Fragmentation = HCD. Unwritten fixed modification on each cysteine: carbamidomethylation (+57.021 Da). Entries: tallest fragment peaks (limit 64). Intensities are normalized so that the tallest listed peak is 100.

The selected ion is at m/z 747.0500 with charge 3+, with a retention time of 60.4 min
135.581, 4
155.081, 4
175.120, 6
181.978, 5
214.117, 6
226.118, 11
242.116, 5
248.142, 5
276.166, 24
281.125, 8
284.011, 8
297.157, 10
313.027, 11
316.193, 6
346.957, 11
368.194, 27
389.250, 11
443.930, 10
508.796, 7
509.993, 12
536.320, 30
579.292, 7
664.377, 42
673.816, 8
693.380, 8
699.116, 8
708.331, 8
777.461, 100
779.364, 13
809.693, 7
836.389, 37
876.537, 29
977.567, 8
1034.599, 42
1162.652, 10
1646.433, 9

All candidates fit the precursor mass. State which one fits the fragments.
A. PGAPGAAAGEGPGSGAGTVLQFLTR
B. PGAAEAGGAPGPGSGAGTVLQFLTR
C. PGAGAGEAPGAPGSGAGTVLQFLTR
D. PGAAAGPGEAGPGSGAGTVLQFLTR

PGAAAGPGEAGPGSGAGTVLQFLTR, listed as D. Matches among the b and y ions: 14 for A, 15 for B, 14 for C and 18 for D.

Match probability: 0.99
Peak assignments: 777.46: y6, 664.38: y5, 1034.60: y9, 836.39: b11, 536.32: y4, 876.54: y7, 368.19: b5, 276.17: y2, 779.36: b10, 226.12: b3, 389.25: y3, 1162.65: y11, 297.16: b4, 977.57: y8, 693.38: y14-H2O 2+, 708.33: b9, 579.29: b8, 508.80: y9-H2O 2+, 175.12: y1, 214.12: internal AAA, 155.08: b2